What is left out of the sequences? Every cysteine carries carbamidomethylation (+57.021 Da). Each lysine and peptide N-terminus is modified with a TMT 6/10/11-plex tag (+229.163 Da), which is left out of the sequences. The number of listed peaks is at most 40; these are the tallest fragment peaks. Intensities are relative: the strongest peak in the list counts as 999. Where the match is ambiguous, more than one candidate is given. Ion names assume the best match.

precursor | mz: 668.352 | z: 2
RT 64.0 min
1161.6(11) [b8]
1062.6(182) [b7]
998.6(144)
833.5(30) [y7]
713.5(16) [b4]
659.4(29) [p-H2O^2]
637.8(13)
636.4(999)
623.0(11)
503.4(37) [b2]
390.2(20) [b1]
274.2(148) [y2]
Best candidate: CLPLSM[Oxidation]DVR
Assignment confidence: almost certain
PTMs: oxidation on M6
Theoretical neutral mass: 1334.6889 Da
Explained intensity: 29%
Bond coverage: 5 of 8
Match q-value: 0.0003
Source protein: Peroxisomal 2,4-dienoyl-CoA reductase [(3E)-enoyl-CoA-producing] (DECR2, Q9NUI1)
Precursor neutral mass: 1334.689 Da

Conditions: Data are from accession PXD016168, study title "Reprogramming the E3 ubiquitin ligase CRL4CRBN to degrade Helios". Material from Homo sapiens was analysed. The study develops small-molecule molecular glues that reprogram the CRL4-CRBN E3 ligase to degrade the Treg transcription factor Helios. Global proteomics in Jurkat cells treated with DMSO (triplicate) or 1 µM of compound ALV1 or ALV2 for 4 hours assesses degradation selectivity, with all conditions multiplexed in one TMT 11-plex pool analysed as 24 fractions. Experimental condition: run type: fraction series; strain: Jurkat; material: cells; health: T-cell acute lymphoblastic leukemia cell line; time: 4 hours; tmt channels: vehicle (DMSO) x3, ALV1 1 µM, ALV2 1 µM; fraction: 23. Enzyme used for proteolysis: trypsin. Fragment spectra were generated by CID and measured on Orbitrap Fusion Lumos. Fragment tolerance: 0.5 m/z.